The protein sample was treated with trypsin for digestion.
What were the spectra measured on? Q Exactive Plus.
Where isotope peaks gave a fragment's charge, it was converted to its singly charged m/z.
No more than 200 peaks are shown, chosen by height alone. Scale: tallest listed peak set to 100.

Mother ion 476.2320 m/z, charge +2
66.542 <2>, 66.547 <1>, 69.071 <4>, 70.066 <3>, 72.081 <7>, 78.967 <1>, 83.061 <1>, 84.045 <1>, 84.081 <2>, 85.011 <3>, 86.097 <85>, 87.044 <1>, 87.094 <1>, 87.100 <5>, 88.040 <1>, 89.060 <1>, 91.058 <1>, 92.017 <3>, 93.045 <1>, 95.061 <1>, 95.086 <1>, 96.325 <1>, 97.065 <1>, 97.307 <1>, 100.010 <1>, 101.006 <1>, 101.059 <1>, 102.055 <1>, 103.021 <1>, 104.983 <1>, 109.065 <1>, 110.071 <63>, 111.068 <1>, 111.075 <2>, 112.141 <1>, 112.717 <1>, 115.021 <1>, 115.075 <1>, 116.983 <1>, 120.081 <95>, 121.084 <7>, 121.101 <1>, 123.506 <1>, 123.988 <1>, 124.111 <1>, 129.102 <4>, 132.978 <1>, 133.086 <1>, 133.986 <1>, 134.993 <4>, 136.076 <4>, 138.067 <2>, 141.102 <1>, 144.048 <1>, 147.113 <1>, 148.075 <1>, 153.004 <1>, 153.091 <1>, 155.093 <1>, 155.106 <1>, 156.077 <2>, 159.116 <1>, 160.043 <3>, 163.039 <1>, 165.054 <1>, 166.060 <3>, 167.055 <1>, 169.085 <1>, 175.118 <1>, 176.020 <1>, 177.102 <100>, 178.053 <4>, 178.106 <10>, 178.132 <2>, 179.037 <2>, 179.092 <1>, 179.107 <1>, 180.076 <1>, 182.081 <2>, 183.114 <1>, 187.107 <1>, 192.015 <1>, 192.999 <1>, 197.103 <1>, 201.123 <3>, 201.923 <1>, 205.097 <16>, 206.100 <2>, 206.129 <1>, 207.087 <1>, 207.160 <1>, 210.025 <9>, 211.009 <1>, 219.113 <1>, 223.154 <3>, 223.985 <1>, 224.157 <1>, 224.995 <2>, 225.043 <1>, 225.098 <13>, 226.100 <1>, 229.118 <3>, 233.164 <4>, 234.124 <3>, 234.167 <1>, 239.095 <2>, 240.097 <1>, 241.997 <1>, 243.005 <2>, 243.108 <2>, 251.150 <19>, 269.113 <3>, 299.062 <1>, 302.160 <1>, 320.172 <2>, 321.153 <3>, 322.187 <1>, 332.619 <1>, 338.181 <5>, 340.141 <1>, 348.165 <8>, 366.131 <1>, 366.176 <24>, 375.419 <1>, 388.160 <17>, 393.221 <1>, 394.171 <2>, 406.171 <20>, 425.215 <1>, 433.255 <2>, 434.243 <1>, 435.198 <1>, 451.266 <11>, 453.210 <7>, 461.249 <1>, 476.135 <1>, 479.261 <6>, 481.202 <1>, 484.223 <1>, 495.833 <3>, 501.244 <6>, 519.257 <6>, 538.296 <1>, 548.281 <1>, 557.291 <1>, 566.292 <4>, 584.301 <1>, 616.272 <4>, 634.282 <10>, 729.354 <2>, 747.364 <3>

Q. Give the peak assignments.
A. imm L/I = 86.097 | imm L/I isotope = 87.100 | imm D = 88.040 | imm H = 110.071 | imm H isotope = 111.075 | imm F = 120.081 | imm F isotope = 121.084 | imm Y = 136.076 | a2 = 177.102 | a2 isotope = 178.106 | y1 = 182.081 | int HS-CO = 197.103 | int ID-CO = 201.123 | b2 = 205.097 | b2 isotope = 206.100 | int HS-H2O = 207.087 | int LH-CO = 223.154 | int LH-CO isotope = 224.157 | int HS = 225.098 | int HS isotope = 226.100 | int ID = 229.118 | int LH = 251.150 | y2 = 269.113 | int LHS-H2O = 320.172 | int LHS = 338.181 | int DLH = 366.176 | y3-H2O = 388.160 | y3 = 406.171 | int DLHS = 453.210 | int IDLH = 479.261 | y4-H2O = 501.244 | y4 = 519.257 | y5-H2O = 616.272 | y5 = 634.282 | y6-H2O = 729.354 | y6 = 747.364

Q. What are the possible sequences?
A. GFIDLHSY (0.99)

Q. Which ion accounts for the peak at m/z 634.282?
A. m/z 634.282 is y5: the last 5 residues (DLHSY), charge 1+.

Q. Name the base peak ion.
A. m/z: 177.102 | Ion: a2 | Description: the first 2 residues (GF), charge 1+, minus CO

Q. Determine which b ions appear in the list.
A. b2.